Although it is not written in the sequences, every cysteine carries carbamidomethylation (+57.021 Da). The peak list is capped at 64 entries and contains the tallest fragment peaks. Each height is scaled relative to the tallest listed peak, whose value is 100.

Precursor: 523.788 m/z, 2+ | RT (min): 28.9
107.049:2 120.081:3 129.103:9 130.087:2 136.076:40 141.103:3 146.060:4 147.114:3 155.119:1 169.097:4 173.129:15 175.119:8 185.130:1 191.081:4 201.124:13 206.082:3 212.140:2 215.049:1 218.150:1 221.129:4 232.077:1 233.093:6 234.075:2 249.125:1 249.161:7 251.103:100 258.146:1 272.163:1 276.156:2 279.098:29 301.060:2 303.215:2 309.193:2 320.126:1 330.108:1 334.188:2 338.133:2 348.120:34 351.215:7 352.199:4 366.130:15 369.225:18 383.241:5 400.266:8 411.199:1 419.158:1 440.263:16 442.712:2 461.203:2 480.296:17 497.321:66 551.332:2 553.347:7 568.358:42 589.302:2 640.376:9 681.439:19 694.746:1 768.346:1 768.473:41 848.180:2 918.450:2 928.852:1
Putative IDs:
* DYSLAPPRK 99%
Molecular formula: C47H75N13O14 | Theoretical neutral mass: 1045.5556 Da | Explained intensity: 80% | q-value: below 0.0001 | Neutral mass: 1045.561 Da
Explained peaks: 129.103 (y1-H2O); 130.087 (y1-NH3); 136.076 (immonium Y); 141.103 (int AP-CO); 147.114 (y1); 169.097 (int AP); 173.129 (int SL-CO); 185.130 (int LA); 201.124 (int SL); 249.161 (y4^2); 251.103 (a2); 272.163 (int SLA); 279.098 (b2); 303.215 (y2); 338.133 (a3); 348.120 (b3-H2O); 351.215 (int PPR); 366.130 (b3); 383.241 (y3-NH3); 400.266 (y3); 461.203 (b4-H2O); 480.296 (y4-NH3); 497.321 (y4); 551.332 (y5-NH3); 568.358 (y5); 681.439 (y6); 768.473 (y7)

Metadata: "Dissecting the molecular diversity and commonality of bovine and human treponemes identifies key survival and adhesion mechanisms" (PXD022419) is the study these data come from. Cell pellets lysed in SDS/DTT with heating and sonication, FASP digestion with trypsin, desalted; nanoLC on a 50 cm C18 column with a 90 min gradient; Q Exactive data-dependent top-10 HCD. Sample conditions: material: cell pellet. The proteins were cleaved with trypsin. Spectra from Q Exactive.